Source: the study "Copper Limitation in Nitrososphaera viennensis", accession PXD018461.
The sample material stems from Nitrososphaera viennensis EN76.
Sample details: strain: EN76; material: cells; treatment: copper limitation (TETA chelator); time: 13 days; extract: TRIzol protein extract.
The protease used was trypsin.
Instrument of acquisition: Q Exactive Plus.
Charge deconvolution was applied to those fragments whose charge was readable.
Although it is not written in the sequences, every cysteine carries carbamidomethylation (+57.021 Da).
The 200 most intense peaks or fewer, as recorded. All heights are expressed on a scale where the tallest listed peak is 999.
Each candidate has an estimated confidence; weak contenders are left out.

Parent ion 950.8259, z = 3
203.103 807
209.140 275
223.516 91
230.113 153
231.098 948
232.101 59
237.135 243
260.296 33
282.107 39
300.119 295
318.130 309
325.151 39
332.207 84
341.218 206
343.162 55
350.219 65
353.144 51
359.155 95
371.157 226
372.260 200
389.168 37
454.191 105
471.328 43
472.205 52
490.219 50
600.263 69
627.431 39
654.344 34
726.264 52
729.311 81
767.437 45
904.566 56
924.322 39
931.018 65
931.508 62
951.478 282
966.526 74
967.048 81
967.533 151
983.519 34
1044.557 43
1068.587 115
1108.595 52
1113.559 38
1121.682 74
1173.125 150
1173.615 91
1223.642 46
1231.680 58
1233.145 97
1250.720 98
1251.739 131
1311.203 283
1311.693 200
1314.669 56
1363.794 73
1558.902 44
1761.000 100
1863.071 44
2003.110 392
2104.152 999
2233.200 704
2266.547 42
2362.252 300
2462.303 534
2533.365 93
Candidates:
  TESATQETAATTTGHLEAFLYRVPKK (99%)
Modifications: none; Calculated mass: 2849.4559 Da; Mass error: -0.0 ppm; Matched intensity: 61%; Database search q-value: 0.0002; Precursor neutral mass: 2849.456 Da; Residues the ladder does not order: T1-E2, T11-L16, A18-Y21, P24-K26
Ions assigned:
y3+ +PKK	372.260
y4+ +V	471.328
y5+ +R	627.431
y9+	1121.682
y10+ +E	1250.720
y16++	931.018
y18+ +AA	2003.110
y19+ +T	2104.152
y20+ +E	2233.200
y22+ +TQ	2462.303
y23+ +A	2533.365
b2+ +TE	231.098
b3+ +S	318.130
b4+ +A	389.168
b5+ +T	490.219
y20-NH3++	1108.595
b3-H2O+	300.119
b4-H2O+	371.157
b5-H2O+	472.205
b6-H2O+	600.263
b7-H2O+	729.311
a2+	203.103
int TQ	230.113
int TQE	359.155
b2+ isotope	232.101